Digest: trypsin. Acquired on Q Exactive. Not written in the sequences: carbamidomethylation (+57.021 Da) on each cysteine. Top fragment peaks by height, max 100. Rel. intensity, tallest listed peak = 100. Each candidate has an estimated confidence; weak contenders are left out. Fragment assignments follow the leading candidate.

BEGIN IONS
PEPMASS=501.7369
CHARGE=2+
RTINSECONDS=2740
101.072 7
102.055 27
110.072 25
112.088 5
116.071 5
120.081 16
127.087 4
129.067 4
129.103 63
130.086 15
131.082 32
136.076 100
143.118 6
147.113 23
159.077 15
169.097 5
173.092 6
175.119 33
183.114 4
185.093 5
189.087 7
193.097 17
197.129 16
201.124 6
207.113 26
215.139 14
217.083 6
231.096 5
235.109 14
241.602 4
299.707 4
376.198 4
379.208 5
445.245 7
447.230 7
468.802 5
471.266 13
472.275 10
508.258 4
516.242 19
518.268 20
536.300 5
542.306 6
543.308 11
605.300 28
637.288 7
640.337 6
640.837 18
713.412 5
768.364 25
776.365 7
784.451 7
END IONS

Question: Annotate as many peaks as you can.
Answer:
m/z 175.119: y1
m/z 376.198: y4
m/z 447.230: y5
m/z 518.268: y6
m/z 605.300: y7
m/z 768.364: y8
m/z 235.109: b2
m/z 207.113: a2
m/z 112.088: imm. R-NH3
m/z 136.076: imm. Y

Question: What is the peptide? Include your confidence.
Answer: YAYSAASGGR
Conf.: very strong, 99%
Not ruled out: -

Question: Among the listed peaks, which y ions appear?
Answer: y1, y4, y5, y6, y7 and y8.

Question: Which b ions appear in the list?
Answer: b2.

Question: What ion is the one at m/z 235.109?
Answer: What appears at m/z 235.109 is b2, namely the first 2 residues (YA), charge 1+.

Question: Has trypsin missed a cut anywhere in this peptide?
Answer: Missed cleavages: none.